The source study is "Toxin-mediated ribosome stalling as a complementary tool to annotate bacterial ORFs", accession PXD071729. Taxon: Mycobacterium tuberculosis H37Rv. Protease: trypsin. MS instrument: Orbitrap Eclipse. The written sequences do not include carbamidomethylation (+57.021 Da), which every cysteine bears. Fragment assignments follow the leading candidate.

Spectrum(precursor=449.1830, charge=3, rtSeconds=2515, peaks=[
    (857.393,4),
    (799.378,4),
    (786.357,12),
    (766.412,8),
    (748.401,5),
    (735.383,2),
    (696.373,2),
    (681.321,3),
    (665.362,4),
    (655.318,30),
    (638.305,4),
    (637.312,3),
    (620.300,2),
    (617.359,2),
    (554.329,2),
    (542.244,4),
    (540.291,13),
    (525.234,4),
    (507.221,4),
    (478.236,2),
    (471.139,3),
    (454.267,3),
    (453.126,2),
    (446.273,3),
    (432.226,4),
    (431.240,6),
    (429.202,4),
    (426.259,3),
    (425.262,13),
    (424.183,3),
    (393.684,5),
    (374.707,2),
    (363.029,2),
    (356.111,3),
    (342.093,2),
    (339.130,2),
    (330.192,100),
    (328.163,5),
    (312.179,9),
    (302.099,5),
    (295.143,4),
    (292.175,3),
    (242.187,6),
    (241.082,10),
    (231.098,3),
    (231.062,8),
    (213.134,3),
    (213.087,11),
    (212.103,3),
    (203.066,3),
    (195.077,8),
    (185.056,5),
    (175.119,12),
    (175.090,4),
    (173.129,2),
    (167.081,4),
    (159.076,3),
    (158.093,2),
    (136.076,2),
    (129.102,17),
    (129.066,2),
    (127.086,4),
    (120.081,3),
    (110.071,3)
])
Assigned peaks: 110.071 Imm-H, 158.093 y1-NH3, 175.119 y1, 213.134 y3²⁺, 231.098 a2, 241.082 b2-H2O, 302.099 int. DDA, 312.179 y2, 328.163 y5²⁺, 356.111 b3-H2O, 393.684 y6²⁺, 425.262 y3, 429.202 y7²⁺, 471.139 b4-H2O, 540.291 y4, 637.312 y5-H2O, 655.318 y5, 786.357 y6, 857.393 y7
Rank 1: EEDDAMDDLHR - 0.99
PTMs: none
Mass error: +1.5 ppm
Share of listed intensity explained: 34%
Backbone bonds with an ion: 7 of 10
Protein match: Phosphate-specific transport system accessory protein PhoU homolog 2 (phoU2, P9WI95)
Protein positions: 152-162
Organism: Mycobacterium tuberculosis
Residues the ladder does not order: E1-D4